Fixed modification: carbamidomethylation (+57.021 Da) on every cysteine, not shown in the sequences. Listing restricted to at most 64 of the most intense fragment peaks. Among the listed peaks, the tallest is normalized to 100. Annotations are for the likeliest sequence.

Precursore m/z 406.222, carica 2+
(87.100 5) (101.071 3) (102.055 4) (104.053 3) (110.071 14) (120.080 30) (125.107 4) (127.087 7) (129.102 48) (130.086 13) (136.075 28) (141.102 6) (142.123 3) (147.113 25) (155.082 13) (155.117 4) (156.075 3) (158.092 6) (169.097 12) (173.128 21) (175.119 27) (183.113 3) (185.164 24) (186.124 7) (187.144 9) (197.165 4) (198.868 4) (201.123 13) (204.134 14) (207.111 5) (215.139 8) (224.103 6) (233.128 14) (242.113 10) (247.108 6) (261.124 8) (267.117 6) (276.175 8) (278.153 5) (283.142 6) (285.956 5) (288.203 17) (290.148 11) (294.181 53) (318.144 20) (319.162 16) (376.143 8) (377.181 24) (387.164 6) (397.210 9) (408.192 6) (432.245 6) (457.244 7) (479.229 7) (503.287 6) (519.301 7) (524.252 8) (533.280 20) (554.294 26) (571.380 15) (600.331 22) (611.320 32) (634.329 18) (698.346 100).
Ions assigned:
y1: 147.113
y2: 294.181
y3: 457.244
y4: 554.294
y5: 611.320
y6: 698.346
b2: 201.123
y1-H2O: 129.102
y1-NH3: 130.086
b2-H2O: 183.113
a2: 173.128
internal GP-CO: 127.087
internal GP: 155.082
internal SGP-H2O: 224.103
internal PY-CO: 233.128
internal SGP: 242.113
internal PY: 261.124
internal GPY: 318.144
internal PYF: 408.192
immonium F: 120.080
immonium Y: 136.075
Top hit: LSGPYFK
Certainty: very high
Formula: C40H58N8O10
Bonds covered: 6 of 6
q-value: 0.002
Protein: ADP-ribosylhydrolase ARH3 (g.24392, A0A1B6EWH7)
Precursor neutral mass: 810.429 Da

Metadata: The digest was prepared with trypsin. Acquisition was done on Orbitrap Fusion Lumos.